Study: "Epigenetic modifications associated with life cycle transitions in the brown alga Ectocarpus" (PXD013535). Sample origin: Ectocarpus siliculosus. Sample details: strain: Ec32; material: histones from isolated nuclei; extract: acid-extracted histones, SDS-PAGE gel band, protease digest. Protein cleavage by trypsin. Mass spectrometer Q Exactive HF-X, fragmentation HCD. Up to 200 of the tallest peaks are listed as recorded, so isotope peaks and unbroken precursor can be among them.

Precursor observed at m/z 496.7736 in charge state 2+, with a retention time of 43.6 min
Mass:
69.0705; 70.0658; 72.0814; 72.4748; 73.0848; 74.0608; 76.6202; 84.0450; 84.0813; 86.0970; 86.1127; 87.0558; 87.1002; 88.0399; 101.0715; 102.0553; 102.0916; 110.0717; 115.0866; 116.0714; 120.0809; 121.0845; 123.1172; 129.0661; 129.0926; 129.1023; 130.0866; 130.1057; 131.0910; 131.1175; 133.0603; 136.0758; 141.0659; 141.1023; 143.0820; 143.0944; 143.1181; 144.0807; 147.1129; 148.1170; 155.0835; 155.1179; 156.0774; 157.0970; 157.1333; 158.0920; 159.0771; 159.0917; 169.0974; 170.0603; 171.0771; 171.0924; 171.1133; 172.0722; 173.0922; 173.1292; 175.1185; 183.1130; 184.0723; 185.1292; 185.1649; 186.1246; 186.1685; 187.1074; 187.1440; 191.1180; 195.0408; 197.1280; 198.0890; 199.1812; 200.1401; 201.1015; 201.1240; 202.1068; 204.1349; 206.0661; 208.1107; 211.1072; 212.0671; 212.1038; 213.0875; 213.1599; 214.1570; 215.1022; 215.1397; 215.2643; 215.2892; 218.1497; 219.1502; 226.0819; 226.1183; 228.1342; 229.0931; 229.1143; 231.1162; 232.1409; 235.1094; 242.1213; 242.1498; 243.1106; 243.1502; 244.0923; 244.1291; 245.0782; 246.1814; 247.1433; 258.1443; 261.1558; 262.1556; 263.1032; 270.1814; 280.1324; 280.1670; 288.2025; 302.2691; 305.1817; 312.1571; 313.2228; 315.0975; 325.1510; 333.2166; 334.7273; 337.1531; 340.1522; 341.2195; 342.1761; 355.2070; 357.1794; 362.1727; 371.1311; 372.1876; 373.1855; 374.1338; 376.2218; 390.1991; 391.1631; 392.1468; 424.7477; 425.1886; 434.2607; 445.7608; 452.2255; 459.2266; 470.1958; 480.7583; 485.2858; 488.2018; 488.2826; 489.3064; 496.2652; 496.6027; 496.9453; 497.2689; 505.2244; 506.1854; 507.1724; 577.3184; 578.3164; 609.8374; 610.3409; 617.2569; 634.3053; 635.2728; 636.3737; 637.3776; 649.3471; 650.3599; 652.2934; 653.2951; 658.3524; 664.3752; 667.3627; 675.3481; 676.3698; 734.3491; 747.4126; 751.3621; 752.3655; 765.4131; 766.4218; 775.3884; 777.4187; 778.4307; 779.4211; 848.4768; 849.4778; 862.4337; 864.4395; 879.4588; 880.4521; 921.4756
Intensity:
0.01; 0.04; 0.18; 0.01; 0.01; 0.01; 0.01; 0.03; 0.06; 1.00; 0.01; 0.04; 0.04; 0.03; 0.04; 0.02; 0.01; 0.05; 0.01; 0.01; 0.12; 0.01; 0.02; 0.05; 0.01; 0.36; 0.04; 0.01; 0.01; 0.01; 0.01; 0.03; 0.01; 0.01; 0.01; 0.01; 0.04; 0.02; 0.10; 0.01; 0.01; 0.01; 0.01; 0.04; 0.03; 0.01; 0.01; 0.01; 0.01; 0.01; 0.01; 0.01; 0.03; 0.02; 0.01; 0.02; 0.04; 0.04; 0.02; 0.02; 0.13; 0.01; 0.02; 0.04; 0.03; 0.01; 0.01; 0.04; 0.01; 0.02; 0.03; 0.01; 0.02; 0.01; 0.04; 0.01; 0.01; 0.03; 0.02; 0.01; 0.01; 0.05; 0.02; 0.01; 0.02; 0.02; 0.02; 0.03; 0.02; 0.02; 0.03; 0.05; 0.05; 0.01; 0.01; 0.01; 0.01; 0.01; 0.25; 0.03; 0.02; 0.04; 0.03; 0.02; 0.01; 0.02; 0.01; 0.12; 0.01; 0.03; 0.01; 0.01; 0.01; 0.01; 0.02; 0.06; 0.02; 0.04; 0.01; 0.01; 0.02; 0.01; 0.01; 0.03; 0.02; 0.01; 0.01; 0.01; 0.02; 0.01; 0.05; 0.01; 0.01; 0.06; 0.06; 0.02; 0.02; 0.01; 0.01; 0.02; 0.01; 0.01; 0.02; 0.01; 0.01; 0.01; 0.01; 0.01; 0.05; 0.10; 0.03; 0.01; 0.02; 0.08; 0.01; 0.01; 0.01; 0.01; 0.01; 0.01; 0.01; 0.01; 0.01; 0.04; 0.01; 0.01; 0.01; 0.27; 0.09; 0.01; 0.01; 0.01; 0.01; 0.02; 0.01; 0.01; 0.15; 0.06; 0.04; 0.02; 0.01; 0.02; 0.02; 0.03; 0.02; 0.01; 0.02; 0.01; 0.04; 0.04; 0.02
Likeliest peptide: INEFLATGK
Estimated probability: 99%
Lower-ranked matches: none close
Mods: none
Molecular formula: C45H73N11O14
Precursor error: -1.2 ppm
Intensity explained: 39%
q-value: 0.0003
Measured neutral mass: 991.533 Da
Stretches of unproven order: none
Fragment ions: 74.06 imm(T), 84.05 imm(E-H2O), 84.08 imm(K-NH3), 86.10 imm(L/I), 87.06 imm(N), 87.10 imm(L/I) M+1, 102.06 imm(E), 120.08 imm(F), 121.08 imm(F) M+1, 129.10 y1-H2O, 130.09 y1-NH3, 130.11 y1-H2O M+1, 131.09 y1-NH3 M+1, 147.11 y1, 148.12 y1 M+1, 186.12 y2-H2O, 187.11 y2-NH3, 200.14 a2, 204.13 y2, 211.11 b2-NH3, 228.13 b2, 305.18 y3, 340.15 b3-NH3, 357.18 b3, 376.22 y4, 391.16 internal-NEF, 489.31 y5, 636.37 y6, 637.38 y6 M+1, 747.41 y7-H2O, 765.41 y7, 766.42 y7 M+1, 862.43 y8-NH3, 879.46 y8